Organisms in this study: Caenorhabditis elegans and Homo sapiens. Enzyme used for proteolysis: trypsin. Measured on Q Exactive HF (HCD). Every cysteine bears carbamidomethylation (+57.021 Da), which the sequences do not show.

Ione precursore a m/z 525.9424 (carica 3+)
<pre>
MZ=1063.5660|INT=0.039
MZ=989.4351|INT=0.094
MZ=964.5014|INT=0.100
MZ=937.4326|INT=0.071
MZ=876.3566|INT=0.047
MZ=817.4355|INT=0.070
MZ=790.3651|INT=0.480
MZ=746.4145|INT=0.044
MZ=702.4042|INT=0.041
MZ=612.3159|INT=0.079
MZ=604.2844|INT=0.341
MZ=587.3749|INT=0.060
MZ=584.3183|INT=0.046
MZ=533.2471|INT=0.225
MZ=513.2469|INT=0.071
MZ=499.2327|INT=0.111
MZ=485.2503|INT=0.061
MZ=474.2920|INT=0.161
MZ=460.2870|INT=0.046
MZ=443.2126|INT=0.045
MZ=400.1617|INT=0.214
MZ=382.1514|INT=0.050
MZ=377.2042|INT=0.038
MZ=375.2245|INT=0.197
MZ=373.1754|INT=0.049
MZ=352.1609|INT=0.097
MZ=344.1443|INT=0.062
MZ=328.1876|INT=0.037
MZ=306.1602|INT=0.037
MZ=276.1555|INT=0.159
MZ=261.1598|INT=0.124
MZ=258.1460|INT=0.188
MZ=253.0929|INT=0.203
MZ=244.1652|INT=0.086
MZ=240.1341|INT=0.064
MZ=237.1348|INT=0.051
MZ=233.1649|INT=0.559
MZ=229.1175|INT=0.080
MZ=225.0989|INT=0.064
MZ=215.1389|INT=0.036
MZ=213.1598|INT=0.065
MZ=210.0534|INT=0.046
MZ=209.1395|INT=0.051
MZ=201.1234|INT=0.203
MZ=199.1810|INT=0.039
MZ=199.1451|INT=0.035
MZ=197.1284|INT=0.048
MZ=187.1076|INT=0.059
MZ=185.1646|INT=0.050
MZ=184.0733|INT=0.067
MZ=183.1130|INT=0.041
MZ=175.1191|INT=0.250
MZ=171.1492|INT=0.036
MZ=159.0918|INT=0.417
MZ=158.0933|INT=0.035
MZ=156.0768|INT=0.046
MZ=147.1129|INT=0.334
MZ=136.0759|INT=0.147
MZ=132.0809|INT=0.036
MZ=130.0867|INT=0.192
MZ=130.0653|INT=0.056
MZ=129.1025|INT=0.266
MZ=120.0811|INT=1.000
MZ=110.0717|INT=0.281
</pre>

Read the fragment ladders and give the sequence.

The neutral mass is 1574.805 Da for the 3+ precursor at m/z 525.9424.

y series, C-terminal end first, starting from the mass of water plus a proton (19.018):
y1 147.1129: +128.0951 = K
y2 276.1555: +129.0426 = E
y3 375.2245: +99.0690 = V
y4 474.2920: +99.0675 = V
y5 587.3749: +113.0829 = L/I
y6 702.4042: +115.0293 = D
y7 817.4355: +115.0313 = a mass that would fit D
y8 964.5014: +147.0659 = F
y9 1063.5660: +99.0646 = V
Step from the final y ion to the whole peptide (MH+): 512.25 = a gap (residues unknown)

b series read N-terminus first; origin at a proton (1.007):
b2 261.1598: +260.1525 = perhaps F + L/I (order unknown)
b4 513.2469: +252.0871 = perhaps D + H (order unknown)
b5 612.3159: +99.0690 = V
b ion 989.4351: +377.1192 = a gap (residues unknown)

Together the steps give [260.1525 Da][252.0871 Da]VF[115.0313 Da]DLVVEK, with each open stretch written as its mass. Any L could be I.

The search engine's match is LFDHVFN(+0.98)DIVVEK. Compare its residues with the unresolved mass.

LF weighs 260.152, for the gap of 260.1525.
DH weighs 252.086, for the gap of 252.0871.
N(+0.98) weighs 115.027, for the gap of 115.0313.
Whole peptide: calculated 1574.798 Da, measured 1574.805.

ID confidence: very high
Ions assigned:
mz,ion
110.07,immonium H
120.08,immonium F
129.10,y1-H2O
130.09,y1-NH3
147.11,y1
171.15,VV-CO internal
185.16,IV-CO internal
199.15,VV internal
201.12,DI-CO internal
209.14,HV-CO internal
213.16,IV internal
225.10,DH-CO internal
229.12,DI internal
233.16,a2
237.13,HV internal
253.09,DH internal
258.15,y2-H2O
261.16,b2
276.16,y2
328.19,DIV internal
344.14,N(+0.98)DI internal
352.16,DHV internal
375.22,y3
400.16,FDH internal
443.21,N(+0.98)DIV internal
474.29,y4
485.25,a4
499.23,FDHV internal
513.25,b4
584.32,a5
587.37,y5
612.32,b5
702.40,y6
817.44,y7
964.50,y8
989.44,b8
1063.57,y9